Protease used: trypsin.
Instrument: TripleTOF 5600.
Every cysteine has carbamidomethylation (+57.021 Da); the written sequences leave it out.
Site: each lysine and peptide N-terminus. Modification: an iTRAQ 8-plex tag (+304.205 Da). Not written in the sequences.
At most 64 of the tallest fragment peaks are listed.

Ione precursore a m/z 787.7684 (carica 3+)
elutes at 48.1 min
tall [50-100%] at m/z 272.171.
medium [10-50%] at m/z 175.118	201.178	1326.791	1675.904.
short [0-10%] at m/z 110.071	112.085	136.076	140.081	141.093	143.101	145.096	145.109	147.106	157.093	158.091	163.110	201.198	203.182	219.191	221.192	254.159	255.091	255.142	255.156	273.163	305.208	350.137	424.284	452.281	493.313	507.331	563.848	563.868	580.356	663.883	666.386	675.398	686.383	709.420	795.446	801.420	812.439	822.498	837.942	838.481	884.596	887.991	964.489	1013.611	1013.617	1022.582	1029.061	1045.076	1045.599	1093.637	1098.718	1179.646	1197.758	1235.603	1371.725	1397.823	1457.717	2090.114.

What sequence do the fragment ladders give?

The precursor is at m/z 787.7684, its charge is 3+, and its neutral mass is 2360.283 Da.

Reading from the C-terminal end, the y series starts at water plus a proton (19.018):
y1 175.118: +156.100 = R
y2 272.171: +97.053 = P
y(n) 686.383: +414.212 = unidentified residues
y(n) 801.420: +115.037 = D
y(n) 964.489: +163.069 = Y
y(n) 1235.603: +271.114 = a gap that fits D + R (order open)
From the last y ion to the intact peptide (MH+): 1125.69 = unidentified residues

For the b series, read from the N-terminus and start from a proton (1.007):
b1 452.281: +451.274 = F with the terminal +304.21
b2 884.596: +432.315 = K(+304.21)
b(n) 1197.758: +313.162 = unidentified residues
b(n) 1326.791: +129.033 = E
b(n) 1397.823: +71.032 = A
b(n) 1675.904: +278.081 = a gap that fits D + Y, or M + M(+15.99) (order open)
b(n) 2090.114: +414.210 = unidentified residues
Spacing between the final b ion and MH+ minus water: 253.17 = a gap that fits P + R (order open)

Across the two ladders, b 884.596 to the complement of y 1235.603: 242.10 = a gap that fits N + Q (order open)
Across the two ladders, b 1197.758 to the complement of y 1235.603: 71.06 = A

From these steps alone: FK[242.10 Da]AEAYD[414.210 Da]PR.

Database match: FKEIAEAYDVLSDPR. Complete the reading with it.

- EI: calculated 242.127, observed 242.10
- VLSD: calculated 414.211, observed 414.210
The peptide's calculated mass is 2360.284 Da.

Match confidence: almost certain, 99%
Peak labels: 136.08 [Y immonium]; 158.09 [y(1)-NH3]; 175.12 [y(1)]; 254.16 [y(2)-H2O]; 255.14 [y(2)-NH3]; 272.17 [y(2)]; 350.14 [internal AYD]; 424.28 [a(1)]; 452.28 [b(1)]; 563.85 [b(4) 2+]; 686.38 [y(6)]; 801.42 [y(7)]; 884.60 [b(2)]; 887.99 [b(10) 2+]; 964.49 [y(8)]; 1013.62 [b(3)]; 1197.76 [b(5)]; 1235.60 [y(11)]; 1326.79 [b(6)]; 1397.82 [b(7)]; 1675.90 [b(9)]; 2090.11 [b(13)]